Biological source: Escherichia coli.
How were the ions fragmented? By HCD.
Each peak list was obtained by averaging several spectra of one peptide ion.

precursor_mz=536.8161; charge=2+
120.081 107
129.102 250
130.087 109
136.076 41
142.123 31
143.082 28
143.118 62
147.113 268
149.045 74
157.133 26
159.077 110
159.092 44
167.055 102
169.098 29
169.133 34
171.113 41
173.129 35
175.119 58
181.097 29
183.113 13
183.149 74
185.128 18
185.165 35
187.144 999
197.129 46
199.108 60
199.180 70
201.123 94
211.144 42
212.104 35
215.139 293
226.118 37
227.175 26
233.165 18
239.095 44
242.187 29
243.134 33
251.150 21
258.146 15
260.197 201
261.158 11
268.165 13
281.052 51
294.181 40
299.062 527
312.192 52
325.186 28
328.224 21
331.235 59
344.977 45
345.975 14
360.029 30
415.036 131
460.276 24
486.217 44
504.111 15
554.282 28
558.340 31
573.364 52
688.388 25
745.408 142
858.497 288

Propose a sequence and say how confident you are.
TILGDLEALK [firm]

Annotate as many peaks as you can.
129.10 = y1-18, 130.09 = y1-17, 143.12 = internal LG-28, 147.11 = y1, 157.13 = internal AL-28, 171.11 = internal LG, 185.13 = internal AL, 187.14 = a2, 197.13 = b2-18, 199.18 = internal IL-28, 215.14 = b2, 227.18 = internal IL, 242.19 = y2-18, 243.13 = internal LE, 260.20 = y2, 328.22 = b3, 331.24 = y3, 460.28 = y4, 573.36 = y5, 688.39 = y6, 745.41 = y7, 858.50 = y8